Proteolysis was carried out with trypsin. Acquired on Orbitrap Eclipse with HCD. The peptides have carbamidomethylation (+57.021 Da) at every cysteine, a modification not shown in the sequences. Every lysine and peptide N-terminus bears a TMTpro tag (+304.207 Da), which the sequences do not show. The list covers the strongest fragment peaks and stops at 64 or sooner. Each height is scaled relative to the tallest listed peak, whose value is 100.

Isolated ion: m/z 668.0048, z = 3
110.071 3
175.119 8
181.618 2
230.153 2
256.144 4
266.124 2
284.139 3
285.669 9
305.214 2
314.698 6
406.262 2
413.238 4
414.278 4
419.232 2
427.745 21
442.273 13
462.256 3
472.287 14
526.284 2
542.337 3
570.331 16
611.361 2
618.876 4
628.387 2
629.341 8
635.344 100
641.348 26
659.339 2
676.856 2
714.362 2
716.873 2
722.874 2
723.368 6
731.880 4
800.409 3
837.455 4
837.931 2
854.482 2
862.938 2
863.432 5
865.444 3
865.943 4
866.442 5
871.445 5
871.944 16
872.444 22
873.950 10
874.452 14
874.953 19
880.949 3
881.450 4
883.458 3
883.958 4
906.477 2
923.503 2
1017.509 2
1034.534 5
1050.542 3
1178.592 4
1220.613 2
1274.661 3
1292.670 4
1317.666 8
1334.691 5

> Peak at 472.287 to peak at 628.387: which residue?
The spacing of 156.100 matches arginine (R), whose residue mass is 156.101.

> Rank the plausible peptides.
- HQPWQS[Phospho]PERPLSR | 99%

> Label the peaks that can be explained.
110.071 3 imm H
175.119 8 y1
181.618 2 ?
230.153 2 ?
256.144 4 PW-CO internal
266.124 2 ?
284.139 3 PW internal
285.669 9 b2 2+
305.214 2 intact tag
314.698 6 y5 2+
406.262 2 ?
413.238 4 ?
414.278 4 a1
419.232 2 y7-NH3 2+
427.745 21 y7 2+
442.273 13 b1
462.256 3 y8-H3PO4 2+
472.287 14 y4
526.284 2 y9-H3PO4 2+
542.337 3 a2
570.331 16 b2
611.361 2 y5-NH3
618.876 4 ?
628.387 2 y5
629.341 8 ?
635.344 100 precursor-H3PO4 3+
641.348 26 ?
659.339 2 ?
676.856 2 ?
714.362 2 ?
716.873 2 b9-H3PO4 2+
722.874 2 ?
723.368 6 ?
731.880 4 y12-H3PO4 2+
800.409 3 ?
837.455 4 y7-NH3
837.931 2 ?
854.482 2 y7
862.938 2 ?
863.432 5 ?
865.444 3 ?
865.943 4 ?
866.442 5 ?
871.445 5 ?
871.944 16 ?
872.444 22 ?
873.950 10 ?
874.452 14 ?
874.953 19 ?
880.949 3 ?
881.450 4 ?
883.458 3 ?
883.958 4 ?
906.477 2 ?
923.503 2 y8-H3PO4
1017.509 2 ?
1034.534 5 ?
1050.542 3 b6-H3PO4
1178.592 4 ?
1220.613 2 ?
1274.661 3 ?
1292.670 4 ?
1317.666 8 ?
1334.691 5 y11-H3PO4